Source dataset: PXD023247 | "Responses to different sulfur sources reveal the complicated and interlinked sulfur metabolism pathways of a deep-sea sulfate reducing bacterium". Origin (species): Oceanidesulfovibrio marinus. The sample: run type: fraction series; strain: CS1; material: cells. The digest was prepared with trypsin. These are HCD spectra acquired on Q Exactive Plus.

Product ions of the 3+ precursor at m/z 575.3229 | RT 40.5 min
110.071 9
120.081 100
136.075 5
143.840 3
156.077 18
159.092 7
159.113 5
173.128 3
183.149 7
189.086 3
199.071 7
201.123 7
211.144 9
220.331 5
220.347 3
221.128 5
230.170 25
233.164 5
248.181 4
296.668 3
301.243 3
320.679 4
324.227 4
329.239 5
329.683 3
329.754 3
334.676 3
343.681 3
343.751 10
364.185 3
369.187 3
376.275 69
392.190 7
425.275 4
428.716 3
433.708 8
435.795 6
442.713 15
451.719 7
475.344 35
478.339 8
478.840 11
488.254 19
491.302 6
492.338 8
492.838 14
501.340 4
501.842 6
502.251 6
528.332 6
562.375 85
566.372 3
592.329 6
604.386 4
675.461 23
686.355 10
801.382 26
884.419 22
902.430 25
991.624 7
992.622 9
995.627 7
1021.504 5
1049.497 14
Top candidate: [TMT6plex]-EEPTDTFLSVK[TMT6plex]
Assignment confidence: 0.99
Other candidates: -
Elemental formula: C72[13C]8H128N14[15N]2O25; Calculated mass: 1722.9446 Da; Precursor error: +1.3 ppm; Matched intensity: 61%; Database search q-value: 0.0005; Source protein: Porphobilinogen deaminase (hemC, A0A6P1ZGP4); Position in protein: 100-110; Order not fixed by the main ion series: E1-E2, P3-T4
Fragment matches:
imm(F) 120.081
int LS-CO 173.128
int LS 201.123
cleaved tag 230.170
y1 376.275
y2 475.344
b2 488.254
y3 562.375
y4 675.461
b4 686.355
b5 801.382
b6-H2O 884.419
b6 902.430
a7 1021.504
b7 1049.497